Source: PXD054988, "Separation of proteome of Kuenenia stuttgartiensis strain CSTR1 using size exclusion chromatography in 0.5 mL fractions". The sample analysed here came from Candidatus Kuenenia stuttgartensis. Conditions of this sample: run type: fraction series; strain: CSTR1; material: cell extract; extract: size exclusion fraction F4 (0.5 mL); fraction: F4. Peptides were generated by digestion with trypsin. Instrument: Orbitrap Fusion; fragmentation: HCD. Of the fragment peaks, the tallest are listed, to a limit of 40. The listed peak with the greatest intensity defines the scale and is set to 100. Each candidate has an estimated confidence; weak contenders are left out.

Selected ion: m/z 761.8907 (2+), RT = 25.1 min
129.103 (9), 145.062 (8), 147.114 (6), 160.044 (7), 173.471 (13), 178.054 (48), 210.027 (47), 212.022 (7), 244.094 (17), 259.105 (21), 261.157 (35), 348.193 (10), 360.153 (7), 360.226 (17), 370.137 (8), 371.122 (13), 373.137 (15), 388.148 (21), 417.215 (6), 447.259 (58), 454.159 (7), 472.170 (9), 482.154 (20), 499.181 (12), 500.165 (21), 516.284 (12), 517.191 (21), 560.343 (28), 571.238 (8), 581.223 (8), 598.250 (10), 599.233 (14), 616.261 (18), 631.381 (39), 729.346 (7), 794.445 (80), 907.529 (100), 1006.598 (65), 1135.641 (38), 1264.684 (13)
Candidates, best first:
  SGNEEVIYALSVNK [99%]
Mods: none
Chemical formula: C66H107N17O24
Calculated monoisotopic mass: 1521.7675 Da
Precursor error: -0.4 ppm
Explained intensity: 79%
Source protein: DNA-directed RNA polymerase subunit beta' (rpoC, Q1Q127)
Taxon: Kuenenia stuttgartiensis
Peptide ends: one end was not made by the enzyme
Residues whose order the peaks leave open: S1-G2
Peak annotations:
y8: 907.529
y7: 794.445
y9: 1006.598
y4: 447.259
y6: 631.381
y10: 1135.641
y2: 261.157
y5: 560.343
b3: 259.105
b5-NH3: 500.165
b4: 388.148
b5: 517.191
b6: 616.261
internal NE: 244.094
y3: 360.226
internal NEE: 373.137
b6-NH3: 599.233
y11: 1264.684
b4-NH3: 371.122
b5-H2O: 499.181
b6-H2O: 598.250
internal IYA: 348.193
y1-H2O: 129.103
b4-H2O: 370.137
b2: 145.062
a4: 360.153
b7: 729.346
y1: 147.114